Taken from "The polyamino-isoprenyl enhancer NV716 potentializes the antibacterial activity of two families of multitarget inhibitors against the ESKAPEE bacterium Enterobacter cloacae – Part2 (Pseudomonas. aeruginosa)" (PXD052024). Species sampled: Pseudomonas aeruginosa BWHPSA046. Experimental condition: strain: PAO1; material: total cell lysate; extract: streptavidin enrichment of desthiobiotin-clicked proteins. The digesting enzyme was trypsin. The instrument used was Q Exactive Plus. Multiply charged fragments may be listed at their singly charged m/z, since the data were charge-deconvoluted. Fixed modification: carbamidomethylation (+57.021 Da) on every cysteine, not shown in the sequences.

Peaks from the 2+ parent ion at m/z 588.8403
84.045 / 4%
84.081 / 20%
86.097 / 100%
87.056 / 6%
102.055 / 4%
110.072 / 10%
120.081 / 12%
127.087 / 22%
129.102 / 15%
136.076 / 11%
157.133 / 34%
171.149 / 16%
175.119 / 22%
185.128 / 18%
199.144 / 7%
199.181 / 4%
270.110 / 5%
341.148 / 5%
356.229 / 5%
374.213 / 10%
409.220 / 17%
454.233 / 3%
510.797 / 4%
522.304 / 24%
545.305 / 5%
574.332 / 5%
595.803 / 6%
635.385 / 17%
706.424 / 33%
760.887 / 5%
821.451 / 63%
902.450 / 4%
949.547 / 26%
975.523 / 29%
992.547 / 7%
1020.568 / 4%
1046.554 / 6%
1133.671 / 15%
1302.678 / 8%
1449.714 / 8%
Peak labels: 175.12 = y1 +R, 409.22 = y3 +AY, 522.30 = y4 +L, 635.39 = y5 +L, 706.42 = y6 +A, 821.45 = y7 +D, 992.55 = y8 +K(+43.01), 185.13 = b2 +LA, 356.23 = b3 +K(+43.01), 975.52 = y8-NH3, 1046.55 = y9-NH3, 454.23 = b4-NH3, 157.13 = a2, 86.10 = immonium L/I, 136.08 = immonium Y
Leading candidate: LAK(+43.01)DALLAYR
Reliability: 0.85
Monoisotopic mass: 1175.6663 Da; Backbone bonds with an ion: 7 of 9; Neutral mass: 1175.666 Da